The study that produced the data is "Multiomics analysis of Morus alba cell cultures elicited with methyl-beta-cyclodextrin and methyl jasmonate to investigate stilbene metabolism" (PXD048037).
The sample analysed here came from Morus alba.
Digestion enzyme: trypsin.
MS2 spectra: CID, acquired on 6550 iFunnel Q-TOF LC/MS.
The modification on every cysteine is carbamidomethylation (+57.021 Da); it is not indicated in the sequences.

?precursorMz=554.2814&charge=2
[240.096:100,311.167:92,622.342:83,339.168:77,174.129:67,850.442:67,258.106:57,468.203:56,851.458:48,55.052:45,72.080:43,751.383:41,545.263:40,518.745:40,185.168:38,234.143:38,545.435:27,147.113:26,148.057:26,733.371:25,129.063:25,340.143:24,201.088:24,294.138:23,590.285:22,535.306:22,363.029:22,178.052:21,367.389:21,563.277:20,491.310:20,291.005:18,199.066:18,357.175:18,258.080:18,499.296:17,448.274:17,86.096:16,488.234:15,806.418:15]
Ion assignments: 147.113 = y1 +K, 234.143 = y2 +S, 448.274 = y4 +LT, 535.306 = y5 +S, 622.342 = y6 +S, 751.383 = y7 +E, 850.442 = y8 +V, 258.106 = b2 +EQ, 357.175 = b3 +V, 733.371 = y7-H2O, 240.096 = b2-H2O, 339.168 = b3-H2O, 340.143 = b3-NH3, 468.203 = b4-H2O, 545.263 = parent-H2O^2, 72.080 = V immonium, 86.096 = L/I immonium
Peptide call: EQVESSLTSK, 99%
Modifications: none | Theoretical neutral mass: 1106.5455 Da | Error: +2.4 ppm | Bonds covered: 7 of 9 | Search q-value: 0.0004 | From protein: BolA-like protein 2 (L484_012189, W9RJ29) | Order not fixed by the main ion series: E1-Q2, L7-T8